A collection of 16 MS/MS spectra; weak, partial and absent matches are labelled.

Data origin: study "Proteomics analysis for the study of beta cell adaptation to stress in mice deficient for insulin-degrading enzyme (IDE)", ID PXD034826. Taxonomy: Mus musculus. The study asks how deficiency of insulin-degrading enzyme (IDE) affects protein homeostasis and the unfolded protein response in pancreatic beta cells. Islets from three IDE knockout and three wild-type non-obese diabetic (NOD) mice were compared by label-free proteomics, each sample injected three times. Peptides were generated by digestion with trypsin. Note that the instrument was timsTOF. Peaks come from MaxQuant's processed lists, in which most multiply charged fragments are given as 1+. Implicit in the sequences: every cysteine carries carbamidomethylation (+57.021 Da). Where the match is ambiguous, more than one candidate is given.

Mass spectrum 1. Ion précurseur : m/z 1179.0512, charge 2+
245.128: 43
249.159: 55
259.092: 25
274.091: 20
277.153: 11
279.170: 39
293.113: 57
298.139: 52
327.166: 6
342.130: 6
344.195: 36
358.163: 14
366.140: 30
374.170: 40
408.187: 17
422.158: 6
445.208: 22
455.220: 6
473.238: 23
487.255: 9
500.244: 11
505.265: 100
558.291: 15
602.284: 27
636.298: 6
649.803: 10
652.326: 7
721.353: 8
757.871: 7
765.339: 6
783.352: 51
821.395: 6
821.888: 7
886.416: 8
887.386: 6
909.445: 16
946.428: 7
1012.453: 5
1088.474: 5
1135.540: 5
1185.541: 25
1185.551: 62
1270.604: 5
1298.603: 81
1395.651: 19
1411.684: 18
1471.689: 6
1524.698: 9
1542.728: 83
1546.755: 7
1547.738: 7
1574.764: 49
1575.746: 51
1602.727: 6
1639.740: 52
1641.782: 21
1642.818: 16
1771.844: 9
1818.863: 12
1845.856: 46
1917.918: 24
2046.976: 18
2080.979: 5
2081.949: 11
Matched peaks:
  783.35 y_6
  277.15 b_2
  721.35 b_6
  1411.68 b_12
  1818.86 b_15
  1917.92 b_16
  2046.98 b_17
  293.11 y_2-H2O
  422.16 y_3-H2O
  765.34 y_6-H2O
  249.16 a_2
  298.14 internal-PAE
  344.20 internal-PFV
  408.19 internal-YPF
  445.21 internal-PAEF
  473.24 internal-PFVE
  558.29 internal-PAEFL
  602.28 internal-PFVEE
Best candidate: YLPAEFLVDHPEYPFVEEY
Probability: 0.90
Error: -2.6 ppm
Intensity explained: 31%
Source protein: Aldo-keto reductase family 1 member C13 (Akr1c13, Q8VC28)
Order taken from the database: Y1-L2, P3-F6, L7-E12, P14-F15, E18-Y19

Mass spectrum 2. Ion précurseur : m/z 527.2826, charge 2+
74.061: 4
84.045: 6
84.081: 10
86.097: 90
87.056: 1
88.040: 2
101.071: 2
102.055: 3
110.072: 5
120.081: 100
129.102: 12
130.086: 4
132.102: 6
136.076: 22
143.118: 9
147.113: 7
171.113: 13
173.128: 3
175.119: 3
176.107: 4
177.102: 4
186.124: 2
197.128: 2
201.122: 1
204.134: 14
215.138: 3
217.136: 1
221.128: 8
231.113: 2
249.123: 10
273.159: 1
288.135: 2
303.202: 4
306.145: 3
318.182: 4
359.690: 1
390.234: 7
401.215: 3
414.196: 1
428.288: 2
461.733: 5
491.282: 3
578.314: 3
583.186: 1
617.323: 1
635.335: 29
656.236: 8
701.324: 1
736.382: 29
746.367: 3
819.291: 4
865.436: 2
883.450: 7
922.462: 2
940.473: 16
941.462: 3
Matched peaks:
  147.11 y_1
  204.13 y_2
  303.20 y_3
  390.23 y_4
  491.28 y_5
  578.31 y_6
  635.34 y_7
  736.38 y_8
  883.45 y_9
  940.47 y_10
  171.11 b_2
  318.18 b_3
  129.10 y_1-H2O
  130.09 y_1-NH3
  186.12 y_2-H2O
  617.32 y_7-H2O
  359.69 y_8-H2O++
  865.44 y_9-H2O
  922.46 y_10-H2O
  461.73 y_10-H2O++
  401.22 b_4-H2O
  143.12 a_2
  221.13 internal-FT-CO
  231.11 internal-FT-H2O
  249.12 internal-FT
  288.14 internal-GFT-H2O
  306.15 internal-GFT
  74.06 imm T
  84.08 imm K-NH3
  86.10 imm L/I
  120.08 imm F
Best candidate: LGFTGSTSVGK
Probability: 0.99
Error: +0.4 ppm
Intensity explained: 82%
Source protein: Mitochondrial 10-formyltetrahydrofolate dehydrogenase (Aldh1l2, Q8K009)
Order taken from the database: none

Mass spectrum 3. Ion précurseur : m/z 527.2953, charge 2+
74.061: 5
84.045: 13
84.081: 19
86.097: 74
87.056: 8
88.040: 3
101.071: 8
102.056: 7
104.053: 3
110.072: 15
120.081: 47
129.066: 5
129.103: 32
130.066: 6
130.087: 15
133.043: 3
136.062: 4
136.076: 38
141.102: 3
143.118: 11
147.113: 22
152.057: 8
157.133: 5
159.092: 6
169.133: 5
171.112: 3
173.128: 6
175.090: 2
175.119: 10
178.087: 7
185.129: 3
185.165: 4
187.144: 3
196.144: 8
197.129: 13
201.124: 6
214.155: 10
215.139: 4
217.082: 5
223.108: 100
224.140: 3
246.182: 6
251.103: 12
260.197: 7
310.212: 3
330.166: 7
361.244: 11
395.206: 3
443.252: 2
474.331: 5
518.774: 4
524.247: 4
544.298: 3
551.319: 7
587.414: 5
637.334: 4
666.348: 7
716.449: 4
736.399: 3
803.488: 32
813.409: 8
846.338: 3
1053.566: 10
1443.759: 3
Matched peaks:
  147.11 y_1
  260.20 y_2
  361.24 y_3
  474.33 y_4
  587.41 y_5
  716.45 y_6
  803.49 y_7
  251.10 b_2
  129.10 y_1-H2O
  130.09 y_1-NH3
  223.11 a_2
  187.14 internal-LT-CO
  197.13 internal-LT-H2O
  215.14 internal-LT
  217.08 internal-SE
  330.17 internal-SEI
  443.25 internal-SEIL
  74.06 imm T
  84.05 imm E-H2O
  84.08 imm K-NH3
  86.10 imm L/I
  102.06 imm E
  136.08 imm Y
Best candidate: SYSEILTLK
Probability: 0.99
Error: +0.6 ppm
Intensity explained: 62%
Source protein: Autotaxin (Enpp2, Q9R1E6)
Order taken from the database: S1-Y2

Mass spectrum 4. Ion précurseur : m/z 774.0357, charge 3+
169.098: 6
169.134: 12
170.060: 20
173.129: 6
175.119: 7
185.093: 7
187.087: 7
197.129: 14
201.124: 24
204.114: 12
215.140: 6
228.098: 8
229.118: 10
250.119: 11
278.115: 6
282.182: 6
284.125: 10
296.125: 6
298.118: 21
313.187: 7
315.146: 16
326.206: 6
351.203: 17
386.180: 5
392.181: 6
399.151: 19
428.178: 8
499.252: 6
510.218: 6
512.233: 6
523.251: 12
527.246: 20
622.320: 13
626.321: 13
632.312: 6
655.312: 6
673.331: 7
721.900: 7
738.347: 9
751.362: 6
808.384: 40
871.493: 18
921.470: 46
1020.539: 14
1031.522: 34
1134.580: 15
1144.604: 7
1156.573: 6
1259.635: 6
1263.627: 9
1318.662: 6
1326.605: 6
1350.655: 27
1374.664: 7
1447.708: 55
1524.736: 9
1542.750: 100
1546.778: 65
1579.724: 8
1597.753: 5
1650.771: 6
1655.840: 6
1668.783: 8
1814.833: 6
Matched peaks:
  1134.58 y_9
  1263.63 y_10
  632.31 y_10++
  1350.66 y_11
  1542.75 b_13
  1524.74 b_13-H2O
Best candidate: LQQLDEENSELRSCTPCLK
Probability: 0.60
Competing matches: anything else 0.40

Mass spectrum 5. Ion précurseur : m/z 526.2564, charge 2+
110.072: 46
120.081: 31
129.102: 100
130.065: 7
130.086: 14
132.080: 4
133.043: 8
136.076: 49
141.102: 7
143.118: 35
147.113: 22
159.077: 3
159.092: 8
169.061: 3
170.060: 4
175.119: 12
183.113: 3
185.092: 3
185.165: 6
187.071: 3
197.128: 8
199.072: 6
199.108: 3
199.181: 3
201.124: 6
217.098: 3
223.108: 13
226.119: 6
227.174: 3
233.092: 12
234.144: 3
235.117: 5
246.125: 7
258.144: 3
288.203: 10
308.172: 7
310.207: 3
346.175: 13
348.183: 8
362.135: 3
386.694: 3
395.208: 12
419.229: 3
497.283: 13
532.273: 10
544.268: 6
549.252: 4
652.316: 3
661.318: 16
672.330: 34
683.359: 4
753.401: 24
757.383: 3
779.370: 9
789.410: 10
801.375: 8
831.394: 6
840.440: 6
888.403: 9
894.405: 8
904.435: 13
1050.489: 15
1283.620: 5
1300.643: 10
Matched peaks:
  175.12 y_1
  288.20 y_2
  532.27 y_4
  661.32 y_5
  789.41 y_6
  395.21 y_6++
  904.44 y_7
  386.69 y_6-NH3++
  120.08 imm F
Best candidate: FDKEDEIR
Probability: 0.99
Error: +0.1 ppm
Intensity explained: 16%
Source protein: Stalled ribosome sensor GCN1 (Gcn1, E9PVA8)
Order taken from the database: D5-E6

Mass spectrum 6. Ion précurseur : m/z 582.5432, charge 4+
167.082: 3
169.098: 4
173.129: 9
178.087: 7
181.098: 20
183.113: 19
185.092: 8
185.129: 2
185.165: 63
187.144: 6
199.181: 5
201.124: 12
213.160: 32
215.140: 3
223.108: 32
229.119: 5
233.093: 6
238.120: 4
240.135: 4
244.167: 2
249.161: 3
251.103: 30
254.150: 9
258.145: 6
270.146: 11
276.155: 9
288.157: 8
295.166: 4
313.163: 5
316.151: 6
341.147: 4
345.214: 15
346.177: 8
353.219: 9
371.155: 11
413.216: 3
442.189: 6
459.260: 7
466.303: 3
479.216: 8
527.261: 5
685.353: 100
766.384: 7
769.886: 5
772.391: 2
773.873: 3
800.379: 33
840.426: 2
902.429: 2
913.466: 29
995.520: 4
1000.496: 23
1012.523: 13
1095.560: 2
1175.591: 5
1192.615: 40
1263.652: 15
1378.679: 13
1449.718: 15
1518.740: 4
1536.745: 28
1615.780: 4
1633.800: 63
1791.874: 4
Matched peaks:
  215.14 b_2
  1378.68 b_12
  1449.72 b_13
  187.14 a_2
Best candidate: ITDEFIEKSVSEALASFNGNR
Probability: 0.55
Competing matches: anything else 0.45

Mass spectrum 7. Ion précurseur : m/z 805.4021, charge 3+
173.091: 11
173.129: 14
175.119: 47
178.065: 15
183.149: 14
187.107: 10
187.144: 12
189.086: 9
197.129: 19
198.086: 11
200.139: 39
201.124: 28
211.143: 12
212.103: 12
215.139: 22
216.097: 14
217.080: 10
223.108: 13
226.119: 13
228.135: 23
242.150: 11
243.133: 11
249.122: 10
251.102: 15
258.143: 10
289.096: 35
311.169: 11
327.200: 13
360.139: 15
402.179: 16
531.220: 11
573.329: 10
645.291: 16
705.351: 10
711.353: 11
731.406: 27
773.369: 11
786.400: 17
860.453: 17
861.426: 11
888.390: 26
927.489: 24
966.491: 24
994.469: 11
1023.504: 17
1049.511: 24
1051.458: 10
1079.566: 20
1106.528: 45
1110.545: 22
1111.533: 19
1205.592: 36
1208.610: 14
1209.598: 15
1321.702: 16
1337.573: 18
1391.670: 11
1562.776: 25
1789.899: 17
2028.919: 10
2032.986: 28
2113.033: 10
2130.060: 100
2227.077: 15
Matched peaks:
  175.12 y_1
  573.33 y_5
  731.41 y_7
  860.45 y_8
  1023.50 y_9
  1110.55 y_10
  1209.60 y_11
  217.08 b_2
  1106.53 b_9
  1205.59 b_10
  1391.67 b_12
  1111.53 b_20-H2O++
  189.09 a_2
  198.09 internal-SAG-H2O
  216.10 internal-SAG
Best candidate: DTPLEHHLYVVSYESAGEIVR
Probability: 0.90
Error: -2.9 ppm
Intensity explained: 26%
Source protein: Dipeptidyl peptidase 9 (Dpp9, Q8BVG4)
Order taken from the database: D1-T2, P3-Y9, S15-A16, G17-V20

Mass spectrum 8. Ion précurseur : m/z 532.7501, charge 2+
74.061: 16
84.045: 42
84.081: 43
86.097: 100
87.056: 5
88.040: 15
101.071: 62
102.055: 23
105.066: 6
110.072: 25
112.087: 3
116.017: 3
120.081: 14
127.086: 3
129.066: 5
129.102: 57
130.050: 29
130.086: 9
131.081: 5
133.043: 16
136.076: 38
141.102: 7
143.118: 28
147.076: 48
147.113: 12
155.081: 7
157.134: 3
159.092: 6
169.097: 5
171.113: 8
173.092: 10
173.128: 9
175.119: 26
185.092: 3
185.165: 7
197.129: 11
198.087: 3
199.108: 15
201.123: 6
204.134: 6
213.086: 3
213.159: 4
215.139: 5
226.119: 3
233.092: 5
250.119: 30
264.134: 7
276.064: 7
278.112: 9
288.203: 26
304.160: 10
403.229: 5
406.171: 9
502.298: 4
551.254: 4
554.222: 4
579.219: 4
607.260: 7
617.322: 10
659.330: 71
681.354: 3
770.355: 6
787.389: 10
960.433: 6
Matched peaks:
  175.12 y_1
  659.33 y_5
  787.39 y_6
  278.11 b_2
  406.17 b_3
  770.36 y_6-NH3
  87.06 a_1
  250.12 a_2
  84.05 imm Q-NH3
  101.07 imm Q
  112.09 imm R-NH3
  133.04 imm C(cam)
  136.08 imm Y
Best candidate: NYQPCVQR
Probability: 0.90
Error: -1.2 ppm
Intensity explained: 33%
Source protein: Endoplasmic reticulum aminopeptidase 1 (Erap1, Q9EQH2)
Order taken from the database: N1-Y2, P4-Q7

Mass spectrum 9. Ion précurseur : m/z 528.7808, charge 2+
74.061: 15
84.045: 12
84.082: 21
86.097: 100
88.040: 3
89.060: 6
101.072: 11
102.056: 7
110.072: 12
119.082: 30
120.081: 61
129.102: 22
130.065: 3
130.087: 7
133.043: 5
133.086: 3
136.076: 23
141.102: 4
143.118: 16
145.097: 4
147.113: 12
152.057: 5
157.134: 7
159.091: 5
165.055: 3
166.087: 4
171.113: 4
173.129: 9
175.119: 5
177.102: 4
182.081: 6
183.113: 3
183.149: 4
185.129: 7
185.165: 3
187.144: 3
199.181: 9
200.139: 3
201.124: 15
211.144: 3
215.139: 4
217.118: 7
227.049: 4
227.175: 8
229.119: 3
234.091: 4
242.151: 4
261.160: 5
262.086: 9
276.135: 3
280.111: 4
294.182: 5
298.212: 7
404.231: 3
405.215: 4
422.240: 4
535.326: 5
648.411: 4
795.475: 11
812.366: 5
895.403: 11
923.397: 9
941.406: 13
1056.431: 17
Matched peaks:
  147.11 y_1
  294.18 y_2
  422.24 y_3
  535.33 y_4
  648.41 y_5
  795.48 y_6
  262.09 b_2
  129.10 y_1-H2O
  130.09 y_1-NH3
  404.23 y_3-H2O
  405.22 y_3-NH3
  74.06 a_1
  234.09 a_2
  84.05 imm Q-NH3
  84.08 imm K-NH3
  86.10 imm L/I
  101.07 imm Q
  120.08 imm F
  133.04 imm C(cam)
Best candidate: TCFLIQFK
Probability: 0.99
Error: -0.3 ppm
Intensity explained: 50%
Source protein: Ras-related protein Rab-37 (Rab37, Q9JKM7)
Order taken from the database: T1-C2

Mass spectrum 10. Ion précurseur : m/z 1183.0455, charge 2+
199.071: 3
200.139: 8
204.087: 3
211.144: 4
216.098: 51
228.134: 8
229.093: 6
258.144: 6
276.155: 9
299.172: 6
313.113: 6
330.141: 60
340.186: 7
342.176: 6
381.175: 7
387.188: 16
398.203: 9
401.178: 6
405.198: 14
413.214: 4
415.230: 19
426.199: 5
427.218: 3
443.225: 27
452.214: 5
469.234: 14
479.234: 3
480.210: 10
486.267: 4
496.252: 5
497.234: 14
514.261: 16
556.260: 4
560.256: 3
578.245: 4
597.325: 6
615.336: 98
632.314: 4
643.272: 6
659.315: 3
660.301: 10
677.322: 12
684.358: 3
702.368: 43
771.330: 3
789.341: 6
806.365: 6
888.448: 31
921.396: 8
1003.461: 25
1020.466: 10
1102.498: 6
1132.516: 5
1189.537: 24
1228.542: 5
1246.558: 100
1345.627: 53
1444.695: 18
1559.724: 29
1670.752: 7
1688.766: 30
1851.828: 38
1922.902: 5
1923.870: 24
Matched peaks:
  276.16 y_2
  405.20 y_3
  615.34 y_5
  702.37 y_6
  888.45 y_7
  1132.52 y_9
  1189.54 y_10
  1246.56 y_11
  1345.63 y_12
  1444.70 y_13
  1559.72 y_14
  1688.77 y_15
  1851.83 y_16
  216.10 b_2
  330.14 b_3
  443.23 b_4
  514.26 b_5
  677.32 b_6
  806.37 b_7
  921.40 b_8
  1020.47 b_9
  258.14 y_2-H2O
  387.19 y_3-H2O
  597.33 y_5-H2O
  684.36 y_6-H2O
  1228.54 y_11-H2O
  1670.75 y_15-H2O
  199.07 b_2-NH3
  313.11 b_3-NH3
  426.20 b_4-NH3
  496.25 b_5-H2O
  497.23 b_5-NH3
  659.32 b_6-H2O
  660.30 b_6-NH3
  789.34 b_7-NH3
  1102.50 b_10-NH3
  415.23 a_4
  486.27 a_5
  200.14 internal-NI-CO
  211.14 internal-PI
  228.13 internal-NI
  229.09 internal-NN
  299.17 internal-NIA
  340.19 internal-PIE
  342.18 internal-NNI
  413.21 internal-NNIA
  427.22 internal-SPIE
Best candidate: TNNIAYEDVVGGEDWSPIEEK
Probability: 0.99
Error: +0.3 ppm
Intensity explained: 86%
Source protein: Secretogranin-2 (Scg2, Q03517)
Order taken from the database: T1-N2, E13-D14, P17-I18, E20-K21

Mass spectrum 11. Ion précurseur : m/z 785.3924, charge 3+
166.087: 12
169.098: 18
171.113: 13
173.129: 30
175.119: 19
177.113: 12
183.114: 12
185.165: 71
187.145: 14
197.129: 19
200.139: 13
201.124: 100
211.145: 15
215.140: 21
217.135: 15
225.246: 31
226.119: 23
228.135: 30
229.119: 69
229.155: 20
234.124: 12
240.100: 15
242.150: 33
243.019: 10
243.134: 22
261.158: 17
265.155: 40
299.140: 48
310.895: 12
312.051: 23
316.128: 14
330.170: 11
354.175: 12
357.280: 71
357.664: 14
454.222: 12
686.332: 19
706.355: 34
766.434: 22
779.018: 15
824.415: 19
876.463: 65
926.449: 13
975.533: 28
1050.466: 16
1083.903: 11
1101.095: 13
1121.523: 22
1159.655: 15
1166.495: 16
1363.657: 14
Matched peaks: none made
Best candidate: none found

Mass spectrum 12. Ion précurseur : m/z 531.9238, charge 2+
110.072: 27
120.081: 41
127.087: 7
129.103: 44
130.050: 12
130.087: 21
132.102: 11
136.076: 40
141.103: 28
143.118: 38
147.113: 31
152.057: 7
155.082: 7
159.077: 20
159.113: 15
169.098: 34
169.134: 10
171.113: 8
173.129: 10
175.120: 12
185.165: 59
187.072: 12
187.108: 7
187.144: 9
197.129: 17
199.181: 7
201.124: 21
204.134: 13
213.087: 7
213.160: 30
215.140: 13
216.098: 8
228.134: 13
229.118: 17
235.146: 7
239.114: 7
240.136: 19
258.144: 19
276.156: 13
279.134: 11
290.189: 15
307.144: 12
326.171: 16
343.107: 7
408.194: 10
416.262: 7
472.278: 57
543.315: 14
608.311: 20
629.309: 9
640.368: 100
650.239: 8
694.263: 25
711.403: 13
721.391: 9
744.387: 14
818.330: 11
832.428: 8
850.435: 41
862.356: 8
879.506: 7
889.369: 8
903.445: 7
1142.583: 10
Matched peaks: none made
Best candidate: not identified

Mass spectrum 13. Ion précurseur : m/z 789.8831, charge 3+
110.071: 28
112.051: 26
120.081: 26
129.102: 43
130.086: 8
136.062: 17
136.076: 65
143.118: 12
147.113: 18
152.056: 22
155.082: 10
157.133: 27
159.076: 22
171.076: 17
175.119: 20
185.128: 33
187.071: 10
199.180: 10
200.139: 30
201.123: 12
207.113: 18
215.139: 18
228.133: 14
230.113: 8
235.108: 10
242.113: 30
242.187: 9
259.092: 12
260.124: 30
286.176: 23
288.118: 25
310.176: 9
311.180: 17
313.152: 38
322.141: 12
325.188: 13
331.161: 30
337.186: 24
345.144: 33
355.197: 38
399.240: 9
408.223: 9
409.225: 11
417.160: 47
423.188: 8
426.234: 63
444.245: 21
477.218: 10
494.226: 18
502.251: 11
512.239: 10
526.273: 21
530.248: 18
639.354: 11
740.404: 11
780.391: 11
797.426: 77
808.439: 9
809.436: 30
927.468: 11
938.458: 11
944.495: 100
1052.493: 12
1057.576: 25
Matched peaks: none made
Best candidate: unassigned

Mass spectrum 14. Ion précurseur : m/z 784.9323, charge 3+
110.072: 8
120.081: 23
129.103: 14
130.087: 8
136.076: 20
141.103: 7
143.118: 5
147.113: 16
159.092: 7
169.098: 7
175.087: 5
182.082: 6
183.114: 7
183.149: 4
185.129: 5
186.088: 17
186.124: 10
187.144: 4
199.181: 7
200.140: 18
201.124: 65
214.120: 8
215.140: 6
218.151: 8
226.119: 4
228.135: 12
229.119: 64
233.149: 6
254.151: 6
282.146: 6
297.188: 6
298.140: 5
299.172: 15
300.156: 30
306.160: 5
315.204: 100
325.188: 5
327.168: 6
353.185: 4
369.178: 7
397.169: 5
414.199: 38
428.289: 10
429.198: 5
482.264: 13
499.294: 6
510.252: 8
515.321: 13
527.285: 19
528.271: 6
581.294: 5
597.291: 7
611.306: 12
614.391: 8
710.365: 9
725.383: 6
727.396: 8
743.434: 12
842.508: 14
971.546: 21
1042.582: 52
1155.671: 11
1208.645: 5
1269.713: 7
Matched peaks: none made
Best candidate: unknown

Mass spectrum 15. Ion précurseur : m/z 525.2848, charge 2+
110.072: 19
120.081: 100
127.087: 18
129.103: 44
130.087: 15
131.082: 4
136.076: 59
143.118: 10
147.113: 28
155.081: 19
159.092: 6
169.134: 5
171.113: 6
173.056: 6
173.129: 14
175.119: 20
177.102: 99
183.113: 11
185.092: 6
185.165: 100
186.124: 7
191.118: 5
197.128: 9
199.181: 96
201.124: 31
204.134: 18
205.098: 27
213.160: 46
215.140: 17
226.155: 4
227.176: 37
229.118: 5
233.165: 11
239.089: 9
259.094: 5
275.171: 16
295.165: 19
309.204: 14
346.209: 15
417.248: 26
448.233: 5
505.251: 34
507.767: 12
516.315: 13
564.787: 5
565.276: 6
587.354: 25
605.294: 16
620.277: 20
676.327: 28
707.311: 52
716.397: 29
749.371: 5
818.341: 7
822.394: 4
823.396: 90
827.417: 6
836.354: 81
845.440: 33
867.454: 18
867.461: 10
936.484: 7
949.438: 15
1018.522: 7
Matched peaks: none made
Best candidate: unassigned

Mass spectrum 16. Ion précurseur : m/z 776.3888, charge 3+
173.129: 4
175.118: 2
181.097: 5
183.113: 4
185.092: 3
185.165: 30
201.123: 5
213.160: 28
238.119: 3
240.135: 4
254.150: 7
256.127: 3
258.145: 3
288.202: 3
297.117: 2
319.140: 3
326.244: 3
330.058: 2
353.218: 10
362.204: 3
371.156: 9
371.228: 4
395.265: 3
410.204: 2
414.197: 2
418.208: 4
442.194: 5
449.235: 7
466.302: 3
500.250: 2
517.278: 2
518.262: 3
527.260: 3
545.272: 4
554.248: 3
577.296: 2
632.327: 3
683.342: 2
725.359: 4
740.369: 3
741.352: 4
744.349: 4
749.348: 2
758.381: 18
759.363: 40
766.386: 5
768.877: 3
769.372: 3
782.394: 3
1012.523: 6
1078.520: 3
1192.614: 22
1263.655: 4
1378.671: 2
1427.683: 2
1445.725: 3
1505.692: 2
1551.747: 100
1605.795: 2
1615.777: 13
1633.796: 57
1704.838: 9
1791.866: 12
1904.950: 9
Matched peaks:
  175.12 y_1
  1078.52 y_10
  740.37 y_14++
  1378.67 b_12
  725.36 b_13++
  1704.84 y_16-NH3
Best candidate: ITDEFIEKSVSEALASFNGNR
Probability: 0.65
Competing matches: anything else 0.35